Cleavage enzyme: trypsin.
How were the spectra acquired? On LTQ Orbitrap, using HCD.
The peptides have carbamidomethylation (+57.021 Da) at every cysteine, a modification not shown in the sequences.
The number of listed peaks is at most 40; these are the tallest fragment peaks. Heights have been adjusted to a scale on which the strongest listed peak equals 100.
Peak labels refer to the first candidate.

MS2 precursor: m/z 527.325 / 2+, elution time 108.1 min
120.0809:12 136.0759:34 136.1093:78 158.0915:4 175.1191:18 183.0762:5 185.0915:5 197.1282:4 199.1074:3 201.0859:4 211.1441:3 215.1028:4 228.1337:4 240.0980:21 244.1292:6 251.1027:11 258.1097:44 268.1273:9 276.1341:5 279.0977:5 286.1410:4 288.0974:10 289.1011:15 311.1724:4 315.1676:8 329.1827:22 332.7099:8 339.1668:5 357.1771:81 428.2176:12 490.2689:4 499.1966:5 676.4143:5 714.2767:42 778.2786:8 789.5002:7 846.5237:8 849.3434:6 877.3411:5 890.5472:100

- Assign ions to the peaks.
  175.12 = y1 +R | 676.41 = y5 | 789.50 = y6 +L | 890.55 = y7 +T | 158.09 = y1-NH3 | 136.11 = a1 | 490.27 = TLFQ internal | 120.08 = imm F

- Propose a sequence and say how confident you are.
  #1 (me2+4)-MTLFQLLR [high]